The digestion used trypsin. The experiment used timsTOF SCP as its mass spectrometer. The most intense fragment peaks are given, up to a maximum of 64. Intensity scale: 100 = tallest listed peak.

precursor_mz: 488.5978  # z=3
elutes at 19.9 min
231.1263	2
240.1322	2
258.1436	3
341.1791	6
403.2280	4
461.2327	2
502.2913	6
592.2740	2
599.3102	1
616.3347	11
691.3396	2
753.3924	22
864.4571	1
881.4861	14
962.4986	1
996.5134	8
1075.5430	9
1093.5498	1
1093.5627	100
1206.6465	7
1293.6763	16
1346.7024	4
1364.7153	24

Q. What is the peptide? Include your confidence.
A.
1. VASIPDKHNVLDR (prob. 0.99)

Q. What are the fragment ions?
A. 240.1322 b3-H2O, 258.1436 b3, 341.1791 internal PDK, 403.2280 y3, 502.2913 y4, 592.2740 internal PDKHN, 599.3102 y5-NH3, 616.3347 y5, 753.3924 y6, 864.4571 y7-NH3, 881.4861 y7, 962.4986 b9, 996.5134 y8, 1093.5627 y9, 1206.6465 y10, 1293.6763 y11, 1346.7024 y12-H2O, 1364.7153 y12

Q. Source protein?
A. Laccase BP76 (A0A0S3AND7), residues 414 to 426.

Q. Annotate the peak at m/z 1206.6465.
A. m/z 1206.6465 is assigned as y10, that is, the last 10 residues (IPDKHNVLDR), charge 1+.

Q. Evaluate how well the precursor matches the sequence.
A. The expected m/z is 488.6037, making the error -12.0 ppm.

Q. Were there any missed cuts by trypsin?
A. Yes, 1; the enzyme did not cut after K7.